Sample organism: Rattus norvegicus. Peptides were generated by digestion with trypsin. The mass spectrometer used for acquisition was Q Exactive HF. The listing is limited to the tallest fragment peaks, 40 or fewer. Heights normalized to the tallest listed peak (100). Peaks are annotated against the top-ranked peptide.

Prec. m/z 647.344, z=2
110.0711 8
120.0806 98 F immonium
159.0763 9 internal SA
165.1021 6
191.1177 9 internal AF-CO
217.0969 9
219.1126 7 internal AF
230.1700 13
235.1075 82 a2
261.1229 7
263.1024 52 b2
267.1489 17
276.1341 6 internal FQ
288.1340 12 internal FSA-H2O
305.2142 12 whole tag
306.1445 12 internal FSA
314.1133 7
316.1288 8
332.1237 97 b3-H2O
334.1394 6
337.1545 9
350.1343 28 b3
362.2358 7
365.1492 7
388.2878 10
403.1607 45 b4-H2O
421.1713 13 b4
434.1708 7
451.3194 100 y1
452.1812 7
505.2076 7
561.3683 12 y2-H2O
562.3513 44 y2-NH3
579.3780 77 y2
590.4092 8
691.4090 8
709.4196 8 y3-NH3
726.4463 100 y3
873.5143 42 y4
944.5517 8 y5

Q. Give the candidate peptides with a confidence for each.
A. DFSAFFQK[TMTpro], probability 99%

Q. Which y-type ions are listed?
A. y1, y2, y3, y4 and y5.

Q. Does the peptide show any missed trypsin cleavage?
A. No, none.

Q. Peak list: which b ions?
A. b2, b3 and b4.

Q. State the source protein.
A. Mitochondrial proton/calcium exchanger protein (Letm1, Q5XIN6), residues 284 to 291.